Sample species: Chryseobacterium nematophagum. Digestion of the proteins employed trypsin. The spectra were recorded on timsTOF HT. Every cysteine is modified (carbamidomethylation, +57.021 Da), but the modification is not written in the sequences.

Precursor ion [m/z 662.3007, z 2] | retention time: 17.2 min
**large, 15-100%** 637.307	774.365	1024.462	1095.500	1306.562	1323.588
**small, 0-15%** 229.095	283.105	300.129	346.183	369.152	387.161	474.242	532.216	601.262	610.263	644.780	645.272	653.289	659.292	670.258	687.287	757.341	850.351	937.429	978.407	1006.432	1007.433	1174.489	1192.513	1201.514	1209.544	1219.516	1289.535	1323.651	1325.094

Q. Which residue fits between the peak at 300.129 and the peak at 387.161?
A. The separation is 87.032, consistent with serine (S) at residue mass 87.032.

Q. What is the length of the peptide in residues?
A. 11 amino acid residues.

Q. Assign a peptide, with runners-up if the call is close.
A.
1) NNASYHYQGNR (0.99)

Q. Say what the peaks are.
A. b2+ at 229.095, b3-NH3+ at 283.105, b3+ at 300.129, y3+ at 346.183, b4-H2O+ at 369.152, b4+ at 387.161, y4+ at 474.242, b5-H2O+ at 532.216, y5+ at 637.307, precursor-H2O++ at 653.289, a6+ at 659.292, b6-NH3+ at 670.258, b6+ at 687.287, y6-NH3+ at 757.341, y6+ at 774.365, b7+ at 850.351, y7+ at 937.429, b8+ at 978.407, y8-NH3+ at 1007.433, y8+ at 1024.462, y9+ at 1095.500, y10-NH3+ at 1192.513, y10+ at 1209.544, precursor+ at 1323.588

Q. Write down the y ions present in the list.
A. y3, y4, y5, y6, y7, y8, y9 and y10.

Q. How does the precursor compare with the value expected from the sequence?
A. The m/z should be 662.2949 in theory, so the error is +8.8 ppm.

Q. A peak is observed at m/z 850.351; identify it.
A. At m/z 850.351 the ion is b7+, which denotes the first 7 residues (NNASYHY), charge 1+.